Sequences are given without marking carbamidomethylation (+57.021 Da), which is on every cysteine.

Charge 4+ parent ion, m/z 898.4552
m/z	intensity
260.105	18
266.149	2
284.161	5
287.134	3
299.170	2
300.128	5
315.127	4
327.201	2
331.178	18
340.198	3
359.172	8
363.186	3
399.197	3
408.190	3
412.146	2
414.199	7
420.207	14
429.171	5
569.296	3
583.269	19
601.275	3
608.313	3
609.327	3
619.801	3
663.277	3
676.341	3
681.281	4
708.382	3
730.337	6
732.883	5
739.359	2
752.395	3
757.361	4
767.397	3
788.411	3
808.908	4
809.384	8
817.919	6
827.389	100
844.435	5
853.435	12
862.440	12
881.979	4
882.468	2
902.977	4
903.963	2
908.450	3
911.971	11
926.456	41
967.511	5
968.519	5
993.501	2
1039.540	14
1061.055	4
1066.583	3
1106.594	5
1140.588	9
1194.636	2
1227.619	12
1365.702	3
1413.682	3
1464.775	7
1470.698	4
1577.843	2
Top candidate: MAGVGGQGVVTGSHILSTAVINAGGESTIVPFYGSEK
Posterior probability: 0.99
PTMs: none
Molecular formula: C157H252N42O52S
Mass error: -4.7 ppm
Explained intensity: 81%
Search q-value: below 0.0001
Protein: 2-oxoglutarate:ferredoxin oxidoreductase, gamma subunit (forC, A0A0K2G856)
Residues: 9-45
Taxon: Nitrospira moscoviensis
Order taken from the database: M1-G3, G5-Q7, G8-V9, V10-H14, S17-A19, N22-A23, G25-E26, S35-K37
Peaks accounted for: 260.105 [b3], 299.170 [int(INA)], 300.128 [int(GGQG)], 315.127 [int(AGGE)], 327.201 [int(VIN)], 331.178 [a4], 359.172 [b4], 363.186 [y3], 408.190 [int(PFY)], 414.199 [y7^2+], 420.207 [y4], 583.269 [y5], 601.275 [b7], 619.801 [b14^2+], 676.341 [b15^2+], 681.281 [int(PFYGSE)], 730.337 [y6], 732.883 [b16^2+], 739.359 [b9-H2O], 757.361 [b9], 767.397 [b17-H2O^2+], 809.384 [y7-H2O], 817.919 [b18-H2O^2+], 827.389 [y7], 853.435 [b19-H2O^2+], 862.440 [b19^2+], 902.977 [b20-H2O^2+], 908.450 [y8-H2O], 911.971 [b20^2+], 926.456 [y8], 968.519 [b21^2+], 1039.540 [y9], 1061.055 [b23^2+], 1140.588 [y10], 1227.619 [y11], 1413.682 [y13], 1470.698 [y14]

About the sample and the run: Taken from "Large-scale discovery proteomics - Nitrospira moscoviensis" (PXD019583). The sample comes from Nitrospira moscoviensis. Sample details: run type: fraction series; strain: M-1; genome: NZ_CP011801.1; material: cells; medium: NOB mineral salts medium with nitrite; setting: membrane bioreactor, steady state; extract: soluble protein fraction, high pH reversed-phase fractionated; fraction: high pH fraction 6. Digestion was done with trypsin. Acquisition was done on Q Exactive.